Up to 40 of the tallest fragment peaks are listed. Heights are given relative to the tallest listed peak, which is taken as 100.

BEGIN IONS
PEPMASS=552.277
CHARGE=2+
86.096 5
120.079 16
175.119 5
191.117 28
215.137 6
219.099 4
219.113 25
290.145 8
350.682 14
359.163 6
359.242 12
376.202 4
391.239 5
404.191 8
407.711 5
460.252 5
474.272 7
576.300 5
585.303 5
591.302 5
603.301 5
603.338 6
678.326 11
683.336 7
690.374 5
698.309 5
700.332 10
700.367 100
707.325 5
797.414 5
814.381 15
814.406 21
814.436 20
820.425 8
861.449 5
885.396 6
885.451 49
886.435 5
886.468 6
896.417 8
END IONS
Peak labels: y1 (175.119) | y3 (359.242) | y4 (474.272) | y5 (603.301) | y6 (700.367) | y6^2 (350.682) | y7 (814.406) | y7^2 (407.711) | y8 (885.451) | b2 (219.113) | b3 (290.145) | b4 (404.191) | y5-H2O (585.303) | y6-NH3 (683.336) | a2 (191.117) | imm L/I (86.096) | imm F (120.079)
Candidate peptides:
- AFANPEDALR, 0.99
Formula: C48H74N14O16; Protein: Prostaglandin E synthase (PTGES, O14684); Taxon: Homo sapiens

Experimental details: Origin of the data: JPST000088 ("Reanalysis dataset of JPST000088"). Sampled organism(s): Homo sapiens. The digestion used trypsin. Mass spectrometer: TripleTOF 5600.